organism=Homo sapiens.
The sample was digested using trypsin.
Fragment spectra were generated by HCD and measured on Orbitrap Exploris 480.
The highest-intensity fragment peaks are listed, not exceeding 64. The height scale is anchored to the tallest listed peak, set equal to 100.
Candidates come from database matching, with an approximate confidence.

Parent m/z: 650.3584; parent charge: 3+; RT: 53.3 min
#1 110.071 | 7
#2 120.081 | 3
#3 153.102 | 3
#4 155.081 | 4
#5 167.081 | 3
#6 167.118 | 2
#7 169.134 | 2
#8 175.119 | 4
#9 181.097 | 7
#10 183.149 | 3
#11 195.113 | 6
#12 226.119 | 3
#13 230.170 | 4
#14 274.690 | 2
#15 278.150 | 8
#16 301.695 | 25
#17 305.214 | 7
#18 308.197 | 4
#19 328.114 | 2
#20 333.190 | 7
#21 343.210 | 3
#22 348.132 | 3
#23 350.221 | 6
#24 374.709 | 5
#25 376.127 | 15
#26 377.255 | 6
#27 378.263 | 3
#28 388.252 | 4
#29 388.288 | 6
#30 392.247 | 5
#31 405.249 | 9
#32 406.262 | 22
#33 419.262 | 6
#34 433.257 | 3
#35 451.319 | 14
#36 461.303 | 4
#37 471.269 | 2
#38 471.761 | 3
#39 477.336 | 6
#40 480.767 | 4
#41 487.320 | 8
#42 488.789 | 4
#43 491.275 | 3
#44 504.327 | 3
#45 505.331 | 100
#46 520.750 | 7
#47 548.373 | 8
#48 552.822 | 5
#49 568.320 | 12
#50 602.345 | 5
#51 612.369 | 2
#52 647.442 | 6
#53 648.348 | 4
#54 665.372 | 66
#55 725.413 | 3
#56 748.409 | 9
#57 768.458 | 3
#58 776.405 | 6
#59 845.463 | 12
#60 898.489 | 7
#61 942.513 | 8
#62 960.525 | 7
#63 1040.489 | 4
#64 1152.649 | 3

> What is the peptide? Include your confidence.
[TMTpro]-TVPPPLPPT[Phospho]PPQPAR
P(correct): 99%

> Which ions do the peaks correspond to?
167.12 = int(PP-CO), 175.12 = y1, 195.11 = int(PP), 226.12 = int(PQ), 305.21 = cleaved tag, 308.20 = int(PPL), 333.19 = y6++, 343.21 = y3, 374.71 = y7-H3PO4++, 376.13 = int(PPT[Phospho]), 378.26 = a1, 405.25 = int(PPPL), 406.26 = b1, 471.27 = y4, 471.76 = y9-H3PO4++, 477.34 = a2, 487.32 = b2-H2O, 505.33 = b2, 520.75 = y9++, 568.32 = y5, 648.35 = y6-NH3, 665.37 = y6, 748.41 = y7-H3PO4, 845.46 = y8-H3PO4, 942.51 = y9-H3PO4, 1040.49 = y9, 1152.65 = y11-H3PO4

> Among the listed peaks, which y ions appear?
y1, y3, y4, y5, y6 and y9.

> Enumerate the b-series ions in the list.
b1 and b2.

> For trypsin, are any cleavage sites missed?
No site was missed.